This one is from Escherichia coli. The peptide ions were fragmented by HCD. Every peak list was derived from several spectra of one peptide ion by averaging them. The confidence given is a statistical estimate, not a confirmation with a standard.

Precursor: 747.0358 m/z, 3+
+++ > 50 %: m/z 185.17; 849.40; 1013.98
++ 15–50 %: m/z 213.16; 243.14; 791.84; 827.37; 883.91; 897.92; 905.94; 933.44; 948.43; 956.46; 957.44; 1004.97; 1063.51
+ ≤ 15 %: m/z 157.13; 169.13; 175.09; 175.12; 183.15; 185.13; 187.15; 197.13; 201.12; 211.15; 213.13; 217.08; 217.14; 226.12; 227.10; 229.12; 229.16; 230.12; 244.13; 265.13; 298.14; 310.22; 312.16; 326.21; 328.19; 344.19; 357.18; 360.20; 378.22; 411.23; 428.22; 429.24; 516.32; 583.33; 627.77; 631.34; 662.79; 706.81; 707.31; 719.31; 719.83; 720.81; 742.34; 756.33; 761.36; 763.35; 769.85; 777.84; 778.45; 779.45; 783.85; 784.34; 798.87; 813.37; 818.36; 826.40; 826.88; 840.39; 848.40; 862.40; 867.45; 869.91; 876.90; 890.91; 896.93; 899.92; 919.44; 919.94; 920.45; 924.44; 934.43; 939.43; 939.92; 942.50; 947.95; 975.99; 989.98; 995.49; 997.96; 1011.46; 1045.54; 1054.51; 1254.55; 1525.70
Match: IVDTLTASALNEPSAMAAALEL, carrying a potassium ion in place of a proton (+37.956 Da) at an undetermined site
Assignment confidence: highly likely
Taxon: Escherichia coli
Peak identities: 185.17 -> a2 | 213.16 -> b2 | 243.14 -> y2-H2O | 328.19 -> b3 | 411.23 -> b4-H2O | 429.24 -> b4 | 1254.55 -> y12 | 1525.70 -> y15